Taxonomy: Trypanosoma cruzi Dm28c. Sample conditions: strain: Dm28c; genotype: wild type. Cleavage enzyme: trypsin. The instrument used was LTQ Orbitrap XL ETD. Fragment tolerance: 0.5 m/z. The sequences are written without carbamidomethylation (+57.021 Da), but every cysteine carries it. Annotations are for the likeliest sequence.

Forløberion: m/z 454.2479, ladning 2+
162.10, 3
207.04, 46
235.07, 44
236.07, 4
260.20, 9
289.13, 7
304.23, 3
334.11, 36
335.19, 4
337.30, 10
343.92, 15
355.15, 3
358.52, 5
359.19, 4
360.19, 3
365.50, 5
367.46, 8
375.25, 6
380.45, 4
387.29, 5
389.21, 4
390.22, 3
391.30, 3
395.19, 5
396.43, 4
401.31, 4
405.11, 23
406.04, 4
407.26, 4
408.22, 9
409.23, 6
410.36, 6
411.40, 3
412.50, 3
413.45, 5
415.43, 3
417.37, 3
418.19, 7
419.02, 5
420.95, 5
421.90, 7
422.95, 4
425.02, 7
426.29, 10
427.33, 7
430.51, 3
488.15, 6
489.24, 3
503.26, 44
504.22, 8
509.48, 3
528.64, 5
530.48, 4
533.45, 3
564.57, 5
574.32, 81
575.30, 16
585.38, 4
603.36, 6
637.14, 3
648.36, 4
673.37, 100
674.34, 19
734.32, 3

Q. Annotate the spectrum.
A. 260.20 is y2, 375.25 is y3, 503.26 is y5, 574.32 is y6, 673.37 is y7, 337.30 is y7^2, 235.07 is b2, 334.11 is b3, 405.11 is b4, 648.36 is b7, 207.04 is a2, 406.04 is b4 isotope, 504.22 is y5 isotope, 575.30 is y6 isotope, 674.34 is y7 isotope

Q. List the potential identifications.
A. SFVAGADIK, confident

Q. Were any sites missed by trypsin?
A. Zero missed sites.

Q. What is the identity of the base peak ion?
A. Assignment for m/z 673.37: y7, i.e. the last 7 residues (VAGADIK), charge 1+.